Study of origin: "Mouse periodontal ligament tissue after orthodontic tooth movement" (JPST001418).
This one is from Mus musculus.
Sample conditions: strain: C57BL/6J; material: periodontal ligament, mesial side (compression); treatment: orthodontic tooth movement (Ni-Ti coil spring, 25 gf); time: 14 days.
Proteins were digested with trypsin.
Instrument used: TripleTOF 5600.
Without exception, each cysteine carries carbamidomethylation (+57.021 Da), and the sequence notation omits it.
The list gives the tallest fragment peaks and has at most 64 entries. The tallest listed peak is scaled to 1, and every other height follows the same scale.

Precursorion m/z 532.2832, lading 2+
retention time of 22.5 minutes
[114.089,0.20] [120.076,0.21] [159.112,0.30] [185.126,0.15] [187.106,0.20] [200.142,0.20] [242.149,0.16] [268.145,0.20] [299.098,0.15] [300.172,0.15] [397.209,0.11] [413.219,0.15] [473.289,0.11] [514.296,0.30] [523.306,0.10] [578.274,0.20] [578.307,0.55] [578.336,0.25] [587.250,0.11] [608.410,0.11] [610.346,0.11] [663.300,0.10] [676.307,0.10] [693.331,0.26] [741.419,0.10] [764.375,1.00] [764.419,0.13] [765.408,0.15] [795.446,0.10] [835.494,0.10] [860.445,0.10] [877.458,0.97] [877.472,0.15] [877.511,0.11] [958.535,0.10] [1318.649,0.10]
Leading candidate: SVLADFQQR [confident, 99%]
Modified residues: none | Chemical formula: C46H74N14O15 | Mass error: +5.7 ppm | Intensity explained: 44% | From protein: Cartilage-associated protein (Crtap, Q9CYD3) | Taxon: Mus musculus | Observed mass: 1062.552 Da | Order not shown by the fragments: S1-V2, F6-R9
Peak identities:
159.112 a2
187.106 b2
578.307 y4
676.307 y5-17
693.331 y5
764.375 y6
877.458 y7